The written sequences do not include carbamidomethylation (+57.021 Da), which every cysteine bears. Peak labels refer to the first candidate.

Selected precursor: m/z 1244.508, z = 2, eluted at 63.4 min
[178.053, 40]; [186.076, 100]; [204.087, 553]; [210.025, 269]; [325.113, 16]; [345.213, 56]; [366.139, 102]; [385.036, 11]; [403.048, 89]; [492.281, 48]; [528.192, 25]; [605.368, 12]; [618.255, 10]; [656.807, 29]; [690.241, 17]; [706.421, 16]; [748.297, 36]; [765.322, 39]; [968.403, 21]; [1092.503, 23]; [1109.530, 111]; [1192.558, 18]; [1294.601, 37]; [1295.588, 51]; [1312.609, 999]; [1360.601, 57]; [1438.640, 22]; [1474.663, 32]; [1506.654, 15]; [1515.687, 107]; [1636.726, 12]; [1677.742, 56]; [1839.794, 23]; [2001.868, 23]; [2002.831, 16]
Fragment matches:
ox HexNAc-H2O 186.076
ox HexNAc 204.087
y3 345.213
ox HexHexNAc 366.139
y4 492.281
ox Hex2HexNAc 528.192
y5 605.368
b5 618.255
Y1++ 656.807
b6-NH3 748.297
b6 765.322
Y0 1109.530
Y1 1312.609
Y2 1515.687
Y3 1677.742
Y4 1839.794
Best match: CN[Glycan:HexNAc2Hex6]ETLFPTK
Certainty: 0.90
Runners-up: none
Formula: C100H162N14O56S | Monoisotopic mass: 2486.9980 Da | Bond coverage: 3 of 8 | Protein's organism: Drosophila melanogaster | Stretches of unproven order: C1-T4, P7-K9

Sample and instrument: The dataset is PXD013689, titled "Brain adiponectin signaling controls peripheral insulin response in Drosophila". Taxonomy: Drosophila melanogaster. Peptides were produced with trypsin as the protease. The measurements were made on Q Exactive.